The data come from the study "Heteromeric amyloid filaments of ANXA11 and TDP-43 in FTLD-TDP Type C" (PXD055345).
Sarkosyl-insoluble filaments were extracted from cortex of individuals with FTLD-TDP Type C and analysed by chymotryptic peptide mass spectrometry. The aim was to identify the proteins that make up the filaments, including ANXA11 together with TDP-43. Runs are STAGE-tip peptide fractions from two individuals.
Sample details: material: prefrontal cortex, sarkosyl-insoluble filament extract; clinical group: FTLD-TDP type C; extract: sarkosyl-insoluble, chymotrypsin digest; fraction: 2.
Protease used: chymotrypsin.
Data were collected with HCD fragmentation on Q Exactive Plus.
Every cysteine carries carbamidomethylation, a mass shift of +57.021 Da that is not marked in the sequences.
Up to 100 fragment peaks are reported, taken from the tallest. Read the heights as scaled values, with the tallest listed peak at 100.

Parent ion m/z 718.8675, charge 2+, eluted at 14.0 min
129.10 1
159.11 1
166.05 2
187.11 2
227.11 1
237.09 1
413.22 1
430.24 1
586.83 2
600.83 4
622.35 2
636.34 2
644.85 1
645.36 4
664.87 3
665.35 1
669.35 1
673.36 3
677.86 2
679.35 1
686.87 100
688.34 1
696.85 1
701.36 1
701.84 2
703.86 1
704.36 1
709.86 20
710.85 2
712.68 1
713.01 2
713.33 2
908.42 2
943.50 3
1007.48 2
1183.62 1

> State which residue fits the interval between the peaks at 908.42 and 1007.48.
That is a gap of 99.06, so it matches valine (V) (residue mass 99.07).

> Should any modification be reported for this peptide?
Yes, report oxidation on M14.

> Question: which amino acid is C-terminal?
The residue is methionine (M).

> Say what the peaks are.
[(166.05, "y_1 +M[Oxidation]"), (237.09, "y_2 +A"), (908.42, "y_9"), (1007.48, "y_10 +V"), (187.11, "b_2 +SV"), (430.24, "b_4 +SR"), (673.36, "b_7 +VGS"), (943.50, "b_10 +AAQ"), (600.83, "b_12 2+ +TR"), (636.34, "b_13 2+ +A"), (413.22, "b_4-NH3"), (1183.62, "b_12-NH3"), (159.11, "a_2"), (686.87, "precursor-CH4SO 2+"), (709.86, "precursor-H2O 2+")]

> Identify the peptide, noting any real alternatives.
{"SVSRVGSAAQTRAM[Oxidation]": "confident, 99%"}

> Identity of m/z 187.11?
The peak at m/z 187.11 belongs to b_2, i.e. the first 2 residues (SV), charge 1+.